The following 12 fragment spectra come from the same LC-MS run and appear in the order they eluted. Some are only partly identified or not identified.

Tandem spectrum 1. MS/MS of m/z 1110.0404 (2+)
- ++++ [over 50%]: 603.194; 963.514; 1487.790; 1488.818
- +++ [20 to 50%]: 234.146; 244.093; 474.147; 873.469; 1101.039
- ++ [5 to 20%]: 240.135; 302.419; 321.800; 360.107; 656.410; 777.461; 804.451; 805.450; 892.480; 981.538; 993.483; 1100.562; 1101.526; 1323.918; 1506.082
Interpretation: NEDDEKPLTDKEEQTLVSK via the M+1 peak (confidence 90%)
Calculated mass: 2217.0649 Da | Share of listed intensity explained: 50% | Bond coverage: 6 of 18 | Measured neutral mass: 2218.066 Da (M+1 peak)
Annotated peaks: 234.146 [y2], 244.093 [b2], 360.107 [int(EDD)], 474.147 [b4], 603.194 [b5], 804.451 [y7], 805.450 [y7 isotope], 1101.039 [prec-NH3^2], 1487.790 [y13]

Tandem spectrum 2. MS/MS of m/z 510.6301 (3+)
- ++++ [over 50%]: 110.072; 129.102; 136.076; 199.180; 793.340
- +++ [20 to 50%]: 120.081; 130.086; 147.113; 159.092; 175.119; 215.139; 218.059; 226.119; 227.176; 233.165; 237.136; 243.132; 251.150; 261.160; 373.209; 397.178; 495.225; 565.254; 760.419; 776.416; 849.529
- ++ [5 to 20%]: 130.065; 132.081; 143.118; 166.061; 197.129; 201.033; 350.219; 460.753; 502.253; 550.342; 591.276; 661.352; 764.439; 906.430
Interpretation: GC(+57.02)VIHLPHLLNKK via the M+1 peak (confidence 85%)
Calculated mass: 1527.8708 Da | Share of listed intensity explained: 25% | Bond coverage: 4 of 12 | Measured neutral mass: 1528.868 Da (M+1 peak)
Annotated peaks: 110.072 [H immonium], 129.102 [y1-H2O], 130.086 [y1-NH3], 147.113 [y1], 218.059 [b2], 550.342 [y9^2], 849.529 [y7]

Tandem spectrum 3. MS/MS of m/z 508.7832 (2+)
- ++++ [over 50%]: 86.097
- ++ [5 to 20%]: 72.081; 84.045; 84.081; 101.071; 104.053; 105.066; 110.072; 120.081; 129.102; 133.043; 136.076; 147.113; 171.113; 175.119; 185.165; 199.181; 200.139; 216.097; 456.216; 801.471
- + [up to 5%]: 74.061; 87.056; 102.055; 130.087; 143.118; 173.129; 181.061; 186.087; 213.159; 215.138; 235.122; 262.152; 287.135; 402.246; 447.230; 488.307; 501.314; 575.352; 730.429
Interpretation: SQALEVLEK (confidence 55%)
Measured neutral mass: 1015.552 Da
Annotated peaks: 72.081 [V immonium], 84.045 [E-H2O immonium], 84.081 [K-NH3 immonium], 86.097 [L/I immonium], 101.071 [Q immonium], 102.055 [E immonium], 129.102 [y1-H2O], 130.087 [y1-NH3], 147.113 [y1], 185.165 [int(VL-CO)], 213.159 [int(VL)], 216.097 [b2], 287.135 [b3], 488.307 [y4], 730.429 [y6], 801.471 [y7]

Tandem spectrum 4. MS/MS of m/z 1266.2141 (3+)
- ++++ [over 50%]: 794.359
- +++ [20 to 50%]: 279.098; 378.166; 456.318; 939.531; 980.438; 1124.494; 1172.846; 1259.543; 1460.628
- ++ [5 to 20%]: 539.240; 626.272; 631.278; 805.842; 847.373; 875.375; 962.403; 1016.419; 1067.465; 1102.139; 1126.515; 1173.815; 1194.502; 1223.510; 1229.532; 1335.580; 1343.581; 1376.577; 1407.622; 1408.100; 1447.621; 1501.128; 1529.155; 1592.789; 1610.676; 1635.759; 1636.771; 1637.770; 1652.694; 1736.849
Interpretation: YDVLSC(+57.02)HSFNLANNQYEQ(+0.98)YADHGSWPASGFC(+57.02)R via the M+2 peak (confidence 45%) or YDVLSC(+57.02)HSFNLANN(+0.98)QYEQYADHGSWPASGFC(+57.02)R via the M+2 peak (confidence 20%) or YDVLSC(+57.02)HSFNLAN(+0.98)NQYEQYADHGSWPASGFC(+57.02)R via the M+2 peak (confidence 15%) or YDVLSC(+57.02)HSFNLANNQ(+0.98)YEQYADHGSWPASGFC(+57.02)R via the M+2 peak (confidence 5%)
Measured neutral mass: 3795.620 Da (M+2 peak)
Annotated peaks (top candidate): 279.098 [b2], 378.166 [b3], 539.240 [y4], 626.272 [y5], 631.278 [y11^2], 794.359 [y7], 805.842 [y14^2], 847.373 [a7], 875.375 [b7], 962.403 [b8], 980.438 [y8], 1016.419 [y17^2], 1067.465 [y9], 1124.494 [y10], 1172.846 [y30^3], 1194.502 [y20^2], 1223.510 [b10], 1259.543 [prec-H2O^3], 1343.581 [y23^2], 1376.577 [y12], 1407.622 [b12], 1408.100 [b24^2], 1447.621 [y13], 1460.628 [y25^2], 1501.128 [b25^2], 1529.155 [y26^2], 1610.676 [y14], 1652.694 [y28^2]

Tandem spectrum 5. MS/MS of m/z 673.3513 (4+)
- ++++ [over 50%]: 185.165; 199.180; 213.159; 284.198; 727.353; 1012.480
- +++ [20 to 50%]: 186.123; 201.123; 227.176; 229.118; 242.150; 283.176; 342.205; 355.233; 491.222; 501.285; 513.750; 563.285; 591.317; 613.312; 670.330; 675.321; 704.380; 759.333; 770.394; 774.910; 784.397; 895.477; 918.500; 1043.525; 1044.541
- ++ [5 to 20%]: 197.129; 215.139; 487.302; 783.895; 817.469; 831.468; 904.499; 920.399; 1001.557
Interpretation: VLAVPGKPPFLTQLFC(+57.02)C(+57.02)FHSVDR via the M+2 peak (confidence 60%)
Measured neutral mass: 2689.376 Da (M+2 peak)
Annotated peaks: 185.165 [a2], 213.159 [b2], 283.176 [int(PGK)], 284.198 [b3], 613.312 [y5], 675.321 [y16^3], 920.399 [y7], 1012.480 [y16^2]

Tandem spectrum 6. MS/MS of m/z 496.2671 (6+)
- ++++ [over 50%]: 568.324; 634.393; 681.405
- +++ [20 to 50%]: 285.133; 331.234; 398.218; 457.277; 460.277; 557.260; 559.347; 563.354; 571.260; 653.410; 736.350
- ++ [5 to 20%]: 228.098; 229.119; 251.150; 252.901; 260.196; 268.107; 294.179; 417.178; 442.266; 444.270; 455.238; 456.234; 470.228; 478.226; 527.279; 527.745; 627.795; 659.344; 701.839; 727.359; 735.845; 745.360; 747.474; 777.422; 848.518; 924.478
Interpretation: FHLLGLISDGGVHSHINHLFSMVEALK via the M+1 peak (confidence 90%)
Calculated mass: 2970.5538 Da | Share of listed intensity explained: 53% | Bond coverage: 11 of 26 | Measured neutral mass: 2971.559 Da (M+1 peak)
Annotated peaks: 229.119 [int(VE)], 251.150 [int(HL)], 260.196 [y2], 285.133 [b2], 331.234 [y3], 398.218 [b3], 442.266 [y4-H2O], 460.277 [y4], 559.347 [y5], 568.324 [b5], 653.410 [a6], 659.344 [y18^3], 681.405 [b6], 777.422 [y7], 924.478 [y8]

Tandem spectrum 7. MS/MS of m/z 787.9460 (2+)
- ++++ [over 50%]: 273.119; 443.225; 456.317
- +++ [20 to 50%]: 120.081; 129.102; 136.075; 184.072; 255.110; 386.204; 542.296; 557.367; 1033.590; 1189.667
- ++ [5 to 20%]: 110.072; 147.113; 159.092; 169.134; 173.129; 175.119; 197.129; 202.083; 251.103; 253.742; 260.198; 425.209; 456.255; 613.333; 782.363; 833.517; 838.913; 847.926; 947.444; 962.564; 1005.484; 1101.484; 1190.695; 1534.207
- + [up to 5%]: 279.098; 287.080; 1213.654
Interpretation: (+43.01)-GTALGVAEYLTPVLK (confidence 90%)
Calculated mass: 1573.8716 Da | Precursor mass error: +3.7 ppm | Share of listed intensity explained: 72% | Bond coverage: 11 of 14 | Measured neutral mass: 1573.877 Da
Annotated peaks: 129.102 [y1-H2O], 136.075 [Y immonium], 147.113 [y1], 169.134 [int(PV-CO)], 184.072 [b2-H2O], 197.129 [int(PV)], 202.083 [b2], 255.110 [b3-H2O], 260.198 [y2], 273.119 [b3], 386.204 [b4], 425.209 [b5-H2O], 443.225 [b5], 456.317 [y4], 542.296 [b6], 557.367 [y5], 613.333 [b7], 833.517 [y7], 962.564 [y8], 1033.590 [y9]

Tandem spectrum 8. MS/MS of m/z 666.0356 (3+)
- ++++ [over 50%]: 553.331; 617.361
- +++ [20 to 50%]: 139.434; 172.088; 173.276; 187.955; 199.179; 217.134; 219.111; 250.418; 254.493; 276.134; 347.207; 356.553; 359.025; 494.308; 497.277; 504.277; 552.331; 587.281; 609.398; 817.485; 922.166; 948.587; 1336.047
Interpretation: AFGVIGGYIAGTASLIDTIR via the M+1 peak (confidence 90%)
Calculated mass: 1994.0837 Da | Share of listed intensity explained: 28% | Bond coverage: 5 of 19 | Measured neutral mass: 1995.085 Da (M+1 peak)
Annotated peaks: 219.111 [b2], 276.134 [b3], 504.277 [y4], 617.361 [y5], 817.485 [y7]

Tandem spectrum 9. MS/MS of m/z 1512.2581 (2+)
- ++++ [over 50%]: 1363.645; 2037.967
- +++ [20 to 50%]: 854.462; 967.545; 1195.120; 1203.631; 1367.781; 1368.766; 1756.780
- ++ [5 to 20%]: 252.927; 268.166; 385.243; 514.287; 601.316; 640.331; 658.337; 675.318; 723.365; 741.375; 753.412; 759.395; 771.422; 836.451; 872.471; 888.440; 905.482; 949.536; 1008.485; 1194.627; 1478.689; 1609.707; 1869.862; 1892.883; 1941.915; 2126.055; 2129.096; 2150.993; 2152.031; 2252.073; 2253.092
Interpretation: LTAVESGITLPAIFMDPSYQYFFHFK via the M+1 peak (confidence 99%)
Calculated mass: 3021.4987 Da | Share of listed intensity explained: 63% | Bond coverage: 13 of 25 | Measured neutral mass: 3022.502 Da (M+1 peak)
Annotated peaks: 268.166 [b3-H2O], 385.243 [b4], 514.287 [b5], 601.316 [b6], 640.331 [b7-H2O], 658.337 [b7], 675.318 [int(PAIFMD)], 753.412 [b8-H2O], 771.422 [b8], 854.462 [b9-H2O], 872.471 [b9], 888.440 [y6], 967.545 [b10-H2O], 1363.645 [y10], 1478.689 [y11], 1609.707 [y12], 1756.780 [y13], 1869.862 [y14], 2037.967 [y16], 2252.073 [y18], 2253.092 [y18 isotope]

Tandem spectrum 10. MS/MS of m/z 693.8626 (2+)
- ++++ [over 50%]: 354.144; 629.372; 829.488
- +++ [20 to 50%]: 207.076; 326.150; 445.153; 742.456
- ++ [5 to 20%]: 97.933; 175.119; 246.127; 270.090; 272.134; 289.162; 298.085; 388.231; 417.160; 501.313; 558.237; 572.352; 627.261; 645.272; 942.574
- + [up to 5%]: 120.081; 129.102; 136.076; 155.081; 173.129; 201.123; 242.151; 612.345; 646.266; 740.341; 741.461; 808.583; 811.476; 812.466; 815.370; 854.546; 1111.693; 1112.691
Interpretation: (+43.01)-YM(+15.99)KYIAAKPSR (confidence 40%)
Measured neutral mass: 1385.711 Da
Annotated peaks: 136.076 [Y immonium], 175.119 [y1], 207.076 [b1], 612.345 [y6-NH3], 627.261 [b4-H2O], 629.372 [y6], 645.272 [b4], 740.341 [b5-H2O], 742.456 [y7]

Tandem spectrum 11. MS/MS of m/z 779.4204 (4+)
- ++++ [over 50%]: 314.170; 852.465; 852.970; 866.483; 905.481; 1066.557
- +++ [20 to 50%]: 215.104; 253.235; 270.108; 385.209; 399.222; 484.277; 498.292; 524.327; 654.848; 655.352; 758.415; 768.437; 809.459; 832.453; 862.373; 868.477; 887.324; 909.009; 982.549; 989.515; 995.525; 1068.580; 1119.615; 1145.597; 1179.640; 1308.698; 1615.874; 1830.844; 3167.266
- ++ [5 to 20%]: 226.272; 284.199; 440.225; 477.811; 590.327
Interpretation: VDVIAVGIGPDVNEAELLEIAEGGLDHVIR via the M+2 peak (confidence 90%)
Calculated mass: 3111.6452 Da | Share of listed intensity explained: 51% | Bond coverage: 12 of 29 | Measured neutral mass: 3113.652 Da (M+2 peak)
Annotated peaks: 215.104 [b2], 270.108 [int(GPD)], 284.199 [int(VIA)], 314.170 [b3], 399.222 [int(DVIA)], 498.292 [b5], 524.327 [y4], 590.327 [y11^2], 654.848 [y12^2], 655.352 [y12^2 isotope], 809.459 [y7], 832.453 [y15^2], 866.483 [y8], 989.515 [y18^2], 995.525 [y9], 1066.557 [y10], 1179.640 [y11], 1308.698 [y12]

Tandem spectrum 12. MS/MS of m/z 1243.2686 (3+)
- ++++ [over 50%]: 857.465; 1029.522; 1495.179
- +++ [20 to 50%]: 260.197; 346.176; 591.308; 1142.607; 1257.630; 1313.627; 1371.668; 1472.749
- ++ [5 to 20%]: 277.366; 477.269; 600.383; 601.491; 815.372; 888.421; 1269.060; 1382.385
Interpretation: YSILNPGYYELWEFMIYATNDIGDGPQSDIIK via the M+2 peak (confidence 90%)
Calculated mass: 3724.7647 Da | Share of listed intensity explained: 69% | Bond coverage: 10 of 31 | Measured neutral mass: 3726.784 Da (M+2 peak)
Annotated peaks: 260.197 [y2], 346.176 [b3-H2O], 477.269 [b4], 591.308 [b5], 857.465 [y8], 1029.522 [y10], 1142.607 [y11], 1257.630 [y12], 1313.627 [b11], 1371.668 [y13], 1472.749 [y14]

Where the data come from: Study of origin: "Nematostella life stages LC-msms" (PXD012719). Organism(s): Nematostella vectensis. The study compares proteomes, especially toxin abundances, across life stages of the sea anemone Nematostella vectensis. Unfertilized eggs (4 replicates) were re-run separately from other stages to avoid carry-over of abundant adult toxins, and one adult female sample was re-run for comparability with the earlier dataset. Digestion protease: trypsin. Spectra from Q Exactive, fragmentation method HCD.